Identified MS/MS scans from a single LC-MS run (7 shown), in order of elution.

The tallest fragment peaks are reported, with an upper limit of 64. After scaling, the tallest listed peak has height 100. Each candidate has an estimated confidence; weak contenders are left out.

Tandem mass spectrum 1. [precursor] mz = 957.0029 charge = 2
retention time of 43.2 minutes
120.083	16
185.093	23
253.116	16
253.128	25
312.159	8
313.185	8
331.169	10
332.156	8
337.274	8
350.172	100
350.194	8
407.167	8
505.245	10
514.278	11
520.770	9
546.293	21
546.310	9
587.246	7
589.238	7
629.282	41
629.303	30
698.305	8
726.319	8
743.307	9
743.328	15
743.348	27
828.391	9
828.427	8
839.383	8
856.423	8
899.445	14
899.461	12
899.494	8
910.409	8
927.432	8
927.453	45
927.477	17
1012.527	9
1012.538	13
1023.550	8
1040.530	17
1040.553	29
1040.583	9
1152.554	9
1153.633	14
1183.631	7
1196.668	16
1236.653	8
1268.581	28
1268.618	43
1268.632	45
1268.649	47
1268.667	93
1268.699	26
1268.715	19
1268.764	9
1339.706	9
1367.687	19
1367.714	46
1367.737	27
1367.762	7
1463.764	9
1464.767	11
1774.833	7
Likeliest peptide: IREDDNIAIIDVPVPSF (very strong, 99%)
Ions assigned:
120.083	16 imm(F)
185.093	23 ?
253.116	16 y2+
253.128	25 ?
312.159	8 ?
313.185	8 ?
331.169	10 ?
332.156	8 y3-H2O+
337.274	8 ?
350.172	100 y3+
350.194	8 ?
407.167	8 ?
505.245	10 ?
514.278	11 ?
520.770	9 b9++
546.293	21 y5+
546.310	9 ?
587.246	7 ?
589.238	7 ?
629.282	41 b5+
629.303	30 ?
698.305	8 ?
726.319	8 b6-NH3+
743.307	9 ?
743.328	15 b6+
743.348	27 ?
828.391	9 ?
828.427	8 ?
839.383	8 b7-NH3+
856.423	8 b7+
899.445	14 ?
899.461	12 a8+
899.494	8 ?
910.409	8 b8-NH3+
927.432	8 ?
927.453	45 b8+
927.477	17 ?
1012.527	9 ?
1012.538	13 a9+
1023.550	8 ?
1040.530	17 b9+
1040.553	29 ?
1040.583	9 ?
1152.554	9 ?
1153.633	14 b10+
1183.631	7 ?
1196.668	16 ?
1236.653	8 ?
1268.581	28 ?
1268.618	43 ?
1268.632	45 ?
1268.649	47 b11+
1268.667	93 ?
1268.699	26 ?
1268.715	19 ?
1268.764	9 ?
1339.706	9 ?
1367.687	19 ?
1367.714	46 b12+
1367.737	27 ?
1367.762	7 ?
1463.764	9 ?
1464.767	11 b13+
1774.833	7 ?

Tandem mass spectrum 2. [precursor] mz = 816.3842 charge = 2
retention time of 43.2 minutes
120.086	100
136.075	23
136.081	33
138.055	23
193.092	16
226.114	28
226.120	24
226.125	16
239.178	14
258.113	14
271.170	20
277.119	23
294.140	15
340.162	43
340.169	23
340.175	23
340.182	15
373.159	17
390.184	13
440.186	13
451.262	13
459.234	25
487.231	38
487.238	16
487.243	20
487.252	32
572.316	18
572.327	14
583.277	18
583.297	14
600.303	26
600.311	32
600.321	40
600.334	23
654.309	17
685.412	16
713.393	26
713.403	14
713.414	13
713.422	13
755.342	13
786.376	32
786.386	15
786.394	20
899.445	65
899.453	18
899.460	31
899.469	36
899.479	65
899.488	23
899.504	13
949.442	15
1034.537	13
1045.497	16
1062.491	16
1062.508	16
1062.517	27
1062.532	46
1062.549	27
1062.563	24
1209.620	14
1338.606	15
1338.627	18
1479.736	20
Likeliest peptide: IPQNFIADYFETSS (strong, 90%)
Ions assigned:
120.086	100 ?
136.075	23 imm(Y)
136.081	33 ?
138.055	23 ?
193.092	16 ?
226.114	28 ?
226.120	24 ?
226.125	16 ?
239.178	14 ?
258.113	14 ?
271.170	20 ?
277.119	23 ?
294.140	15 ?
340.162	43 ?
340.169	23 ?
340.175	23 ?
340.182	15 ?
373.159	17 ?
390.184	13 ?
440.186	13 ?
451.262	13 ?
459.234	25 ?
487.231	38 ?
487.238	16 ?
487.243	20 ?
487.252	32 ?
572.316	18 a5+
572.327	14 ?
583.277	18 ?
583.297	14 b5-NH3+
600.303	26 ?
600.311	32 b5+
600.321	40 ?
600.334	23 ?
654.309	17 ?
685.412	16 ?
713.393	26 ?
713.403	14 b6+
713.414	13 ?
713.422	13 ?
755.342	13 ?
786.376	32 ?
786.386	15 ?
786.394	20 ?
899.445	65 ?
899.453	18 ?
899.460	31 b8+
899.469	36 ?
899.479	65 ?
899.488	23 ?
899.504	13 ?
949.442	15 ?
1034.537	13 ?
1045.497	16 b9-NH3+
1062.491	16 ?
1062.508	16 ?
1062.517	27 ?
1062.532	46 b9+
1062.549	27 ?
1062.563	24 ?
1209.620	14 ?
1338.606	15 ?
1338.627	18 b11+
1479.736	20 ?

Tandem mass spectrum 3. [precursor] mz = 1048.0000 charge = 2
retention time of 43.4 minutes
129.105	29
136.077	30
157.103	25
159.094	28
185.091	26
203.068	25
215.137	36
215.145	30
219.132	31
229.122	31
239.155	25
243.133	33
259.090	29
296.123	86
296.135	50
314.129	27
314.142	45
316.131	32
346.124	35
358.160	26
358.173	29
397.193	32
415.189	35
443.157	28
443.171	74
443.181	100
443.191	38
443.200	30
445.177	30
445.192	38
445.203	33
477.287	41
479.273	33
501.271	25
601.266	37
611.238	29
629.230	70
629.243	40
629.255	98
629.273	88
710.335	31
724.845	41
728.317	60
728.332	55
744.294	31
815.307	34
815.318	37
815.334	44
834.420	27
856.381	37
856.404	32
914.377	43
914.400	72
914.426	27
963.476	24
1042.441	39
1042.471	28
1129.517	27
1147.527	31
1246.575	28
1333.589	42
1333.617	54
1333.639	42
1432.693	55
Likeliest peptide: ADPSEEWVQKYVSDLELS (strong, 90%)
Ions assigned:
129.105	29 ?
136.077	30 imm(Y)
157.103	25 ?
159.094	28 imm(W)
185.091	26 ?
203.068	25 ?
215.137	36 ?
215.145	30 ?
219.132	31 y2+
229.122	31 ?
239.155	25 ?
243.133	33 ?
259.090	29 ?
296.123	86 ?
296.135	50 ?
314.129	27 ?
314.142	45 ?
316.131	32 ?
346.124	35 ?
358.160	26 ?
358.173	29 ?
397.193	32 ?
415.189	35 ?
443.157	28 ?
443.171	74 ?
443.181	100 ?
443.191	38 ?
443.200	30 ?
445.177	30 ?
445.192	38 ?
445.203	33 ?
477.287	41 ?
479.273	33 ?
501.271	25 ?
601.266	37 ?
611.238	29 b6-H2O+
629.230	70 ?
629.243	40 b6+
629.255	98 ?
629.273	88 ?
710.335	31 ?
724.845	41 ?
728.317	60 ?
728.332	55 ?
744.294	31 ?
815.307	34 ?
815.318	37 b7+
815.334	44 ?
834.420	27 ?
856.381	37 ?
856.404	32 ?
914.377	43 ?
914.400	72 b8+
914.426	27 ?
963.476	24 ?
1042.441	39 b9+
1042.471	28 ?
1129.517	27 ?
1147.527	31 ?
1246.575	28 ?
1333.589	42 ?
1333.617	54 b11+
1333.639	42 ?
1432.693	55 b12+

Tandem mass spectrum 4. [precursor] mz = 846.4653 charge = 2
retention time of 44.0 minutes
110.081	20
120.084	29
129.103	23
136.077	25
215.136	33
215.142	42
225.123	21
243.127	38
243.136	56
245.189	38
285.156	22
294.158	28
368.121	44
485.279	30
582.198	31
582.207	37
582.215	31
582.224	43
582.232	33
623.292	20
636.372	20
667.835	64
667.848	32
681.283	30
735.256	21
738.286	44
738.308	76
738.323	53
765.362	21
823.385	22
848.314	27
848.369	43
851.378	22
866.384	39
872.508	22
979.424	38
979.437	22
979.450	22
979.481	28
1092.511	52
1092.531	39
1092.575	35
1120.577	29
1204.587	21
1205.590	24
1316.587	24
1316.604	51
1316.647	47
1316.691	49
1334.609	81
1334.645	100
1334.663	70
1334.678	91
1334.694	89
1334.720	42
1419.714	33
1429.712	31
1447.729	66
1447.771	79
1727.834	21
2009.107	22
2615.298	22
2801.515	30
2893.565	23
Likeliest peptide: ELLLQGVHDDVDIIL (strong, 90%)
Ions assigned:
110.081	20 ?
120.084	29 ?
129.103	23 ?
136.077	25 ?
215.136	33 ?
215.142	42 a2+
225.123	21 b2-H2O+
243.127	38 ?
243.136	56 b2+
245.189	38 y2+
285.156	22 internal-QGV
294.158	28 internal-GVH
368.121	44 internal-HDD
485.279	30 ?
582.198	31 ?
582.207	37 ?
582.215	31 ?
582.224	43 ?
582.232	33 ?
623.292	20 ?
636.372	20 b6-H2O+
667.835	64 b12++
667.848	32 ?
681.283	30 ?
735.256	21 ?
738.286	44 ?
738.308	76 ?
738.323	53 ?
765.362	21 ?
823.385	22 ?
848.314	27 ?
848.369	43 ?
851.378	22 ?
866.384	39 ?
872.508	22 b8-H2O+
979.424	38 ?
979.437	22 ?
979.450	22 ?
979.481	28 ?
1092.511	52 ?
1092.531	39 ?
1092.575	35 a10+
1120.577	29 b10+
1204.587	21 ?
1205.590	24 ?
1316.587	24 ?
1316.604	51 ?
1316.647	47 b12-H2O+
1316.691	49 ?
1334.609	81 ?
1334.645	100 ?
1334.663	70 b12+
1334.678	91 ?
1334.694	89 ?
1334.720	42 ?
1419.714	33 ?
1429.712	31 b13-H2O+
1447.729	66 b13+
1447.771	79 ?
1727.834	21 ?
2009.107	22 ?
2615.298	22 ?
2801.515	30 ?
2893.565	23 ?

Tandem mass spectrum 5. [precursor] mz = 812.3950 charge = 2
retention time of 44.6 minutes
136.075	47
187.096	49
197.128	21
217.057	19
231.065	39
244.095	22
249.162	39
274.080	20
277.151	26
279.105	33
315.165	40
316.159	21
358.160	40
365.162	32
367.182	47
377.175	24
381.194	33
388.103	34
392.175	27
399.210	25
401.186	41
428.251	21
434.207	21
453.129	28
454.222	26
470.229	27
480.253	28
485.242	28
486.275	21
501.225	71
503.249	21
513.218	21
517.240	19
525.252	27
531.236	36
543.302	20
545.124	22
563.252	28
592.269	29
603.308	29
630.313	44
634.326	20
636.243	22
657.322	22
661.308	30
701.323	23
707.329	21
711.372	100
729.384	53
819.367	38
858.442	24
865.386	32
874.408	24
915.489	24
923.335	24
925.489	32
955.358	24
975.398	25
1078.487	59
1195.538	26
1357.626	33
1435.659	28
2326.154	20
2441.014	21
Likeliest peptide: VSQLSDVADYLEDVA (strong, 90%)
Ions assigned:
136.075	47 imm(Y)
187.096	49 ?
197.128	21 ?
217.057	19 ?
231.065	39 ?
244.095	22 ?
249.162	39 ?
274.080	20 ?
277.151	26 ?
279.105	33 ?
315.165	40 b3+
316.159	21 ?
358.160	40 ?
365.162	32 ?
367.182	47 ?
377.175	24 ?
381.194	33 ?
388.103	34 ?
392.175	27 ?
399.210	25 ?
401.186	41 ?
428.251	21 b4+
434.207	21 ?
453.129	28 ?
454.222	26 ?
470.229	27 ?
480.253	28 ?
485.242	28 ?
486.275	21 ?
501.225	71 ?
503.249	21 ?
513.218	21 ?
517.240	19 ?
525.252	27 ?
531.236	36 ?
543.302	20 ?
545.124	22 ?
563.252	28 ?
592.269	29 ?
603.308	29 ?
630.313	44 b6+
634.326	20 ?
636.243	22 ?
657.322	22 ?
661.308	30 ?
701.323	23 ?
707.329	21 ?
711.372	100 b7-H2O+
729.384	53 b7+
819.367	38 ?
858.442	24 ?
865.386	32 ?
874.408	24 ?
915.489	24 ?
923.335	24 ?
925.489	32 ?
955.358	24 ?
975.398	25 ?
1078.487	59 b10+
1195.538	26 ?
1357.626	33 ?
1435.659	28 b13+
2326.154	20 ?
2441.014	21 ?

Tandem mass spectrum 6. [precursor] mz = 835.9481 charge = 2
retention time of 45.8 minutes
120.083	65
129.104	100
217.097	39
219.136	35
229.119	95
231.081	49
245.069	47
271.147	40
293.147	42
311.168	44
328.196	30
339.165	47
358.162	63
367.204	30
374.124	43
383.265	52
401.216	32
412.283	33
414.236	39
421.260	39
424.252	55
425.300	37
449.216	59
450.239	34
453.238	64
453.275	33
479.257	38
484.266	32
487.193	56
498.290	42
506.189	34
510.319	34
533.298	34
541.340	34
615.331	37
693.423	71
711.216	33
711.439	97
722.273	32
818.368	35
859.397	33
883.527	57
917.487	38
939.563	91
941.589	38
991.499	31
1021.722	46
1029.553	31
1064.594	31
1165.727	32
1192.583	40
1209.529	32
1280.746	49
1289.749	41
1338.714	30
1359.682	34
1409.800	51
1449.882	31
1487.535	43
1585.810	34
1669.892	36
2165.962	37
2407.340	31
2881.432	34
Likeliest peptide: EAKLVGILDILDEEN (strong, 90%)
Ions assigned:
120.083	65 ?
129.104	100 ?
217.097	39 ?
219.136	35 ?
229.119	95 ?
231.081	49 ?
245.069	47 ?
271.147	40 ?
293.147	42 ?
311.168	44 b3-H2O+
328.196	30 ?
339.165	47 ?
358.162	63 internal-LDE
367.204	30 ?
374.124	43 y3-NH3+
383.265	52 internal-LVGI
401.216	32 ?
412.283	33 ?
414.236	39 ?
421.260	39 ?
424.252	55 b4-H2O+
425.300	37 ?
449.216	59 ?
450.239	34 ?
453.238	64 ?
453.275	33 ?
479.257	38 ?
484.266	32 ?
487.193	56 ?
498.290	42 ?
506.189	34 ?
510.319	34 ?
533.298	34 ?
541.340	34 b5+
615.331	37 ?
693.423	71 b7-H2O+
711.216	33 ?
711.439	97 b7+
722.273	32 ?
818.368	35 ?
859.397	33 ?
883.527	57 ?
917.487	38 ?
939.563	91 b9+
941.589	38 ?
991.499	31 ?
1021.722	46 ?
1029.553	31 ?
1064.594	31 ?
1165.727	32 b11+
1192.583	40 ?
1209.529	32 ?
1280.746	49 b12+
1289.749	41 ?
1338.714	30 ?
1359.682	34 ?
1409.800	51 b13+
1449.882	31 ?
1487.535	43 ?
1585.810	34 ?
1669.892	36 ?
2165.962	37 ?
2407.340	31 ?
2881.432	34 ?

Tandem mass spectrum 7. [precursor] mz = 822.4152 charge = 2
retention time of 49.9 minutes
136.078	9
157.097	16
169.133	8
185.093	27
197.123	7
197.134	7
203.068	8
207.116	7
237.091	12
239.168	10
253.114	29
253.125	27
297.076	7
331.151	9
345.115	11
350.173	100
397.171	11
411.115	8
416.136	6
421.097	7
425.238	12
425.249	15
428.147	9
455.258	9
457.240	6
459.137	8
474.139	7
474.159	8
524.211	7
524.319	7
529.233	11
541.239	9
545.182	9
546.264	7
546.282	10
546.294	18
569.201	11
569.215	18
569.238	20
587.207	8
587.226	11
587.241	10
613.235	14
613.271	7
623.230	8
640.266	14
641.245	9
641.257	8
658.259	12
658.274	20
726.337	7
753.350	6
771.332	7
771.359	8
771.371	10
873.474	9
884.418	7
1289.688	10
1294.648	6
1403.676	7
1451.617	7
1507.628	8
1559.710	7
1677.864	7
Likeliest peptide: EDDNIAIIDVPVPSF (very strong, 99%)
Ions assigned:
136.078	9 ?
157.097	16 ?
169.133	8 ?
185.093	27 ?
197.123	7 ?
197.134	7 ?
203.068	8 ?
207.116	7 ?
237.091	12 ?
239.168	10 ?
253.114	29 y2+
253.125	27 ?
297.076	7 ?
331.151	9 ?
345.115	11 ?
350.173	100 y3+
397.171	11 ?
411.115	8 ?
416.136	6 ?
421.097	7 ?
425.238	12 internal-IDVP
425.249	15 ?
428.147	9 ?
455.258	9 ?
457.240	6 ?
459.137	8 ?
474.139	7 b4+
474.159	8 ?
524.211	7 ?
524.319	7 ?
529.233	11 ?
541.239	9 ?
545.182	9 ?
546.264	7 ?
546.282	10 ?
546.294	18 y5+
569.201	11 ?
569.215	18 b5-H2O+
569.238	20 ?
587.207	8 ?
587.226	11 b5+
587.241	10 ?
613.235	14 ?
613.271	7 ?
623.230	8 ?
640.266	14 b6-H2O+
641.245	9 b6-NH3+
641.257	8 ?
658.259	12 ?
658.274	20 b6+
726.337	7 ?
753.350	6 b7-H2O+
771.332	7 ?
771.359	8 b7+
771.371	10 ?
873.474	9 y8+
884.418	7 ?
1289.688	10 ?
1294.648	6 b12+
1403.676	7 ?
1451.617	7 ?
1507.628	8 ?
1559.710	7 ?
1677.864	7 ?

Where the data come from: Organism of origin: Homo sapiens. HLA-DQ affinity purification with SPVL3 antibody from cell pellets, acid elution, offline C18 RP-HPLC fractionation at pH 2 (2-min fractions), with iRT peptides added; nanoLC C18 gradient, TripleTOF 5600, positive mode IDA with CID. Experimental condition: run type: fraction series; strain: IHW09063; material: HLA-homozygous B lymphoblastoid cells; medium: RPMI with 15% fetal bovine serum and sodium pyruvate; extract: HLA-DQ-bound peptides (SPVL3 antibody affinity eluate); fraction: RP-HPLC fraction 26. Undigested sample; no protease applied. These spectra were measured on TripleTOF 5600.